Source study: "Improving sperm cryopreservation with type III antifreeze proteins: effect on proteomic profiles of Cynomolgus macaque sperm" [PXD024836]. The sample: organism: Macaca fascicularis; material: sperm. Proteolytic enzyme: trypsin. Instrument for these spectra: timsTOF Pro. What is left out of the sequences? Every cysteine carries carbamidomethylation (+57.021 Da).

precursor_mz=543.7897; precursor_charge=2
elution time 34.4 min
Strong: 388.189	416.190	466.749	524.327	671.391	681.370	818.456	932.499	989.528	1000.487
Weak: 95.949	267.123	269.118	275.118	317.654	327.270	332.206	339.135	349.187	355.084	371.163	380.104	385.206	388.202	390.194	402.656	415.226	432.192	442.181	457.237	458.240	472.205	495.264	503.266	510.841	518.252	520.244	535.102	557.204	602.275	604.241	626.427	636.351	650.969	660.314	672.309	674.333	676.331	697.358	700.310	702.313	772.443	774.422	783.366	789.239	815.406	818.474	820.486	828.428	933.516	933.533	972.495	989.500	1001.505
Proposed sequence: PGNFFHVLR - secure
Calculated monoisotopic mass: 1085.5770 Da | Precursor mass error: -11.2 ppm | Intensity explained: 39% | Bonds covered: 6 of 8 | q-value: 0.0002 | Observed mass: 1085.565 Da | Cleavage: one end was not made by the enzyme | Stretches of unproven order: V7-R9
What each peak is: 269.118 -> b3; 416.190 -> b4; 458.240 -> y7-NH3^2; 466.749 -> y7^2; 495.264 -> y8^2; 524.327 -> y4; 671.391 -> y5; 700.310 -> b6; 818.474 -> y6; 932.499 -> y7; 972.495 -> y8-NH3; 989.528 -> y8